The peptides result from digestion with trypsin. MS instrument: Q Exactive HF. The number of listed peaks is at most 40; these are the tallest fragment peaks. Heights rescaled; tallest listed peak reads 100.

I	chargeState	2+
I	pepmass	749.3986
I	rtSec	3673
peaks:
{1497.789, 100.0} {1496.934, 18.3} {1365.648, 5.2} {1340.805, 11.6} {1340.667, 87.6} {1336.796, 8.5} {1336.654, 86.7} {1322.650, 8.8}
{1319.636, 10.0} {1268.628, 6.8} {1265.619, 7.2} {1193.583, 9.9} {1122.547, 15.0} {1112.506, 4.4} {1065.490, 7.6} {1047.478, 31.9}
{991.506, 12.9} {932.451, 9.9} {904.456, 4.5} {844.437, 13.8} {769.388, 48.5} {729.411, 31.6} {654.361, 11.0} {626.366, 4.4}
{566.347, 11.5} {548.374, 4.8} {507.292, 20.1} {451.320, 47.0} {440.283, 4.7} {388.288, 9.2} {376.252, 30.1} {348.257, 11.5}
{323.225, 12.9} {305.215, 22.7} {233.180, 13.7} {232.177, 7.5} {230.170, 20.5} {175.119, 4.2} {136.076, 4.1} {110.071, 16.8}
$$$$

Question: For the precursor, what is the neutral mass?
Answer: 1496.783 Da. Working: subtract the proton mass 1.00728 from the m/z, then multiply by 2.

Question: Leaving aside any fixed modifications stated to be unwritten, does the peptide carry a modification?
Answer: Yes: a TMTpro tag on the N-terminus and a TMTpro tag on K7.

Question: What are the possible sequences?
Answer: (+304.21)-AMFDYDK(+304.21)
ID confidence: 0.99

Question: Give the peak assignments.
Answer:
136.076	Imm-Y
305.215	tag ion
348.257	a1
376.252	b1
451.320	y1
507.292	b2
566.347	y2
626.366	a3
654.361	b3
729.411	y3
769.388	b4
844.437	y4
904.456	a5
932.451	b5
991.506	y5
1047.478	b6
1122.547	y6
1497.789	p

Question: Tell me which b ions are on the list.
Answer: b1, b2, b3, b4, b5 and b6.

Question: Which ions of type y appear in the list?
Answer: y1, y2, y3, y4, y5 and y6.

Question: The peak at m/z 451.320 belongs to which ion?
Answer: The signal at m/z 451.320 is annotated y1: the last residue (K), charge 1+.